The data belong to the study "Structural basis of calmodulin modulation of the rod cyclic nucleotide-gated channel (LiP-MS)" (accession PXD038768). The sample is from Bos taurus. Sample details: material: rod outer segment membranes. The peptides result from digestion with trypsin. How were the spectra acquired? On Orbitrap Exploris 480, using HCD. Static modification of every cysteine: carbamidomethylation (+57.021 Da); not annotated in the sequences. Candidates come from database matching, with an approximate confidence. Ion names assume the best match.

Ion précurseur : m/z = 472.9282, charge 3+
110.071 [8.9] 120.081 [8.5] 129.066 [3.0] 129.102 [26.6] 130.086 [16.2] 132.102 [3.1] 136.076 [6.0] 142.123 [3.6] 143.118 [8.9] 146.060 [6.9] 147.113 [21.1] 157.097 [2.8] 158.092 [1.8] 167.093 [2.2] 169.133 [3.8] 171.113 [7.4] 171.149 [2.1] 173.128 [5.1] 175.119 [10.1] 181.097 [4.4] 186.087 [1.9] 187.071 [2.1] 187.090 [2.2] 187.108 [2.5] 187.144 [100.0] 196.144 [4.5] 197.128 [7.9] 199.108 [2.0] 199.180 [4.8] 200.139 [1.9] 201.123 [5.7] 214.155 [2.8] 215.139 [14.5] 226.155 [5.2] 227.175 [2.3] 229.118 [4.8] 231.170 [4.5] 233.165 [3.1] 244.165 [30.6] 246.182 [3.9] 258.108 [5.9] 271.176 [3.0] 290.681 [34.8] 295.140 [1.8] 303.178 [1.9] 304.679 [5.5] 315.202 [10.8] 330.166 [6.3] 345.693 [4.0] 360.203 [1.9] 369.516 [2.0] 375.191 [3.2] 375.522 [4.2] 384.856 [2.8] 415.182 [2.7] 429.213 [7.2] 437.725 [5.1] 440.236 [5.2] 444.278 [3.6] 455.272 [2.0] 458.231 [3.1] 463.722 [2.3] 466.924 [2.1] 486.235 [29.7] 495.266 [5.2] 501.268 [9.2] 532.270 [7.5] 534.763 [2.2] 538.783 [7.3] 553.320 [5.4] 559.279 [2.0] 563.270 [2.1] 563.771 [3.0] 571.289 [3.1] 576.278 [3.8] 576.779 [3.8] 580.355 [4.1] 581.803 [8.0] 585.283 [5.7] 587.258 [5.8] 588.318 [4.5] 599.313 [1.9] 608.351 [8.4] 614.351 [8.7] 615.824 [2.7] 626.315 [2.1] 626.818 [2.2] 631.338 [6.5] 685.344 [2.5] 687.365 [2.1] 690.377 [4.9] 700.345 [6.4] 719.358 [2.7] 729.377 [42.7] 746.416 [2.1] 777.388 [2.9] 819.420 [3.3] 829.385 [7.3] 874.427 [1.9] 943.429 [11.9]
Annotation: 175.119 [y1 +R], 303.178 [y2 +Q], 440.236 [y3 +H], 553.320 [y4 +L], 690.377 [y5 +H], 345.693 [y5^2], 819.420 [y6 +E], 495.266 [y8^2 +GL], 538.783 [y9^2 +S], 588.318 [y10^2 +V], 158.092 [y1-17], 214.155 [a2], 466.924 [p-18^3], 110.071 [immonium H]
Interpretation: QIVSGLEHLHQR (90%)
Formula: C61H101N21O18; Mass error: -0.4 ppm; Cleavages seen: 9 of 11; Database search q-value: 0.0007; From protein: Rhodopsin kinase GRK1 (GRK1, P28327); Residues: 297-308; Measured neutral mass: 1415.763 Da; Peptide ends: one end was not made by the enzyme; Residues the ladder does not order: Q1-I2, G5-L6